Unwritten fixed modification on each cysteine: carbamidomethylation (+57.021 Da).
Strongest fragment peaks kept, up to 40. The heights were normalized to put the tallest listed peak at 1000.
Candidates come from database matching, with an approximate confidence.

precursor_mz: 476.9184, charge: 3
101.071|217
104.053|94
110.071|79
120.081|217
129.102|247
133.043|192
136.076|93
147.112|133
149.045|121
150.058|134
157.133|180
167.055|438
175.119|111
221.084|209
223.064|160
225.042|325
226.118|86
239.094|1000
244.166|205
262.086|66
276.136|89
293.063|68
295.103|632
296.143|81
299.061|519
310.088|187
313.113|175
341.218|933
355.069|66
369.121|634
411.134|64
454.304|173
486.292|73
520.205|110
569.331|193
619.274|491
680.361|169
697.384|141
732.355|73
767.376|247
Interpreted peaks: y1 +K = 147.112; y2 +P = 244.166; y3 +P = 341.218; y4 +L = 454.304; y5 +D = 569.331; y6 +Q = 697.384; b2 +M[+15.9949]K = 276.136; b4 +ED = 520.205; b5 +V = 619.274; b6 +L = 732.355; y1-H2O = 129.102; y6-NH3 = 680.361; immonium Q = 101.071; immonium M = 104.053
Peptide candidates:
#1 M[+15.9949]KEDVLQDLPPK 99%
Modified residues: oxidation on M1 | Theoretical neutral mass: 1427.7330 Da | Intensity explained: 35% | Source protein: TATA-binding protein-associated factor 172 (BTAF1, O14981) | Precursor neutral mass: 1427.733 Da

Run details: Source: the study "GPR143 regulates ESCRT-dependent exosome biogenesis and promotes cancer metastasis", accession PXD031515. The sample is from Homo sapiens. These spectra were measured on Q Exactive.